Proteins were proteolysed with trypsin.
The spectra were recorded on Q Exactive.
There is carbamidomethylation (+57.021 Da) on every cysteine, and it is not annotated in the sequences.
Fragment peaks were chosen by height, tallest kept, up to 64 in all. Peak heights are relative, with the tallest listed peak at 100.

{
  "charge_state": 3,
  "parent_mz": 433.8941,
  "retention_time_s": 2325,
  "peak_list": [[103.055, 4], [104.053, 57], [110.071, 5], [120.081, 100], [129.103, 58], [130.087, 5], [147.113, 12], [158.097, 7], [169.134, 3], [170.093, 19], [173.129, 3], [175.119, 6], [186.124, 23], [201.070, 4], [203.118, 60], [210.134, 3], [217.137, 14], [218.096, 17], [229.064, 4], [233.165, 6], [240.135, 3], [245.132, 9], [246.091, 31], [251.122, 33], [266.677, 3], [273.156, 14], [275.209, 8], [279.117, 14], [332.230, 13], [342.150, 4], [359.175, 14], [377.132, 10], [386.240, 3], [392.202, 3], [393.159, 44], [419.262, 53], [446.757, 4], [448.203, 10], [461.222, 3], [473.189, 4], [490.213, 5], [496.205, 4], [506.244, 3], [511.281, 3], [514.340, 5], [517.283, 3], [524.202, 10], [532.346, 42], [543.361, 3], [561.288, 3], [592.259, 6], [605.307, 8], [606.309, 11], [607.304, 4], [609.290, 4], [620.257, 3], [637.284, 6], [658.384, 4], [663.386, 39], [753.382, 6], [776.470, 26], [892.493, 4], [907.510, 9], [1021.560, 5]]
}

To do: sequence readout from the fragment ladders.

The neutral mass of the precursor (m/z 433.8941, 3+) is 1298.660 Da.

Reading from the C-terminal end, the y series starts at water plus a proton (19.018):
y1 147.113: +128.095 = K
y2 275.209: +128.096 = K
y3 332.230: +57.021 = G
y4 419.262: +87.032 = S
y5 532.346: +113.084 = L/I
y6 663.386: +131.040 = M
y7 776.470: +113.084 = L/I
y8 907.510: +131.040 = M
y9 1021.560: +114.050 = N
From: last y ion; to: whole peptide (MH+); difference: 278.11 = possibly D + Y, or F + M (order not shown)

Stepping through the b ions from the N-terminus, beginning from a proton (1.007):
b2 279.117: +278.110 = possibly D + Y, or F + M (order not shown)
b3 393.159: +114.042 = N
b4 524.202: +131.043 = M
b5 637.284: +113.082 = L/I

Together the steps give (278.110 Da)NMLMLSGKK, with each open stretch written as its mass. Any L could be I.

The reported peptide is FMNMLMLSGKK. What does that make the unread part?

The gap of 278.110 is FM, calculated 278.109.
Whole peptide: calculated 1298.655 Da, measured 1298.660.

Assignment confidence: near certain
Marked peaks:
ion	m/z
imm M	104.053
imm F	120.081
y1-H2O	129.103
y1-NH3	130.087
y1	147.113
internal GK	186.124
y4++	210.134
internal ML-CO	217.137
internal MN-CO	218.096
internal ML	245.132
internal MN	246.091
a2	251.122
y5++	266.677
internal SGK	273.156
y2	275.209
b2	279.117
y3	332.230
internal NML	359.175
internal MNM	377.132
internal LSGK	386.240
b3	393.159
y4	419.262
internal MNML	490.213
a4	496.205
y9++	511.281
y5-H2O	514.340
b4	524.202
y5	532.346
a5	609.290
b5-NH3	620.257
b5	637.284
y6	663.386
y7	776.470
y8	907.510
y9	1021.560